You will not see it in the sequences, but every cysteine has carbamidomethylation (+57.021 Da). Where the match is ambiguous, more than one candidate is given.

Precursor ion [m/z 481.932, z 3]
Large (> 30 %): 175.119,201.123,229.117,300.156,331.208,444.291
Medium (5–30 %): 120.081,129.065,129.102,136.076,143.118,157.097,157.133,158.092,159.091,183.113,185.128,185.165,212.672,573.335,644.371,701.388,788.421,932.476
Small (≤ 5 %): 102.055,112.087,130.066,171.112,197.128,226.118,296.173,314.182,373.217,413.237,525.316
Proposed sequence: DIAIVGSSGAELGVR
Confidence: 50%
Close rivals: DLAIVGSSGAELGVR (prob. 50%)
Mass alone cannot separate the I and L versions.
Measured neutral mass: 1442.774 Da
Fragment annotation (top candidate):
175.119,y1
331.208,y3
444.291,y4
573.335,y5
644.371,y6
701.388,y7
788.421,y8
932.476,y10
229.117,b2
300.156,b3
413.237,b4
158.092,y1-NH3
314.182,y3-NH3
201.123,a2
129.065,int(GA)
129.102,int(VG-CO)
143.118,int(LG-CO)
157.097,int(VG)
157.133,int(IA-CO)
171.112,int(LG)
185.128,int(IA)
102.055,imm E
112.087,imm R-NH3

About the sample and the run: Organism: Hyphomicrobium sp. MC8b. Digest: trypsin. Spectra from Q Exactive HF.